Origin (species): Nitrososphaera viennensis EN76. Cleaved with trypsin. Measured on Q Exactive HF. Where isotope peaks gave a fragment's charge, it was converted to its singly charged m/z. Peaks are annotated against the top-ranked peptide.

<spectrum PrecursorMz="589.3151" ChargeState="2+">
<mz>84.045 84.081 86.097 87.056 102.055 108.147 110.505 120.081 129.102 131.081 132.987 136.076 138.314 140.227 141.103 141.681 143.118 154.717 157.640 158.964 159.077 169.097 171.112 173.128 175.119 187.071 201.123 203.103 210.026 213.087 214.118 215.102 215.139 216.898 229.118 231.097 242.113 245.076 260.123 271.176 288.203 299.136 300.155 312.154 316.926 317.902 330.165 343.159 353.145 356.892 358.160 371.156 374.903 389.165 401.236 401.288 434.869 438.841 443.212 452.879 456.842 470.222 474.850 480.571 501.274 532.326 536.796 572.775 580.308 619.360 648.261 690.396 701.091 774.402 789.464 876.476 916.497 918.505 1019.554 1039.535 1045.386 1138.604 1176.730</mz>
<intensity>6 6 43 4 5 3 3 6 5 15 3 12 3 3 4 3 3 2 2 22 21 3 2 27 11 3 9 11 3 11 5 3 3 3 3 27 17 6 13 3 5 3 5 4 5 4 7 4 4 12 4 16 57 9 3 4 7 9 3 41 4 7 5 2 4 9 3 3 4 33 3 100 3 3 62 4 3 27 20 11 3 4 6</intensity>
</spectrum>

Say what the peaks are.
690.396: y6; 789.464: y7; 86.097: L/I immonium; 619.360: y5; 231.097: internal-TE; 918.505: y8; 159.077: b2; 1019.554: y9; 242.113: b3-H2O; 371.156: b4-H2O; 131.081: a2; 260.123: b3; 203.103: internal-TE-CO; 213.087: internal-TE-H2O; 175.119: y1; 201.123: internal-EV-CO; 389.165: b4; 532.326: y4; 470.222: b5-H2O; 330.165: internal-TEV; 84.045: E-H2O immonium; 102.055: E immonium; 288.203: y2; 300.155: internal-EVA; 580.308: precursor-H2O++; 312.154: internal-TEV-H2O; 501.274: y9-H2O++; 401.288: y3; 143.118: internal-VA-CO; 536.796: y10-H2O++; 271.176: y2-NH3; 229.118: internal-EV; 171.112: internal-VA

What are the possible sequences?
- SATEVASMILR (high)

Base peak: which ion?
The peak at m/z 690.396 is y6: the last 6 residues (ASMILR), charge 1+.

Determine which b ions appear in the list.
b2, b3 and b4.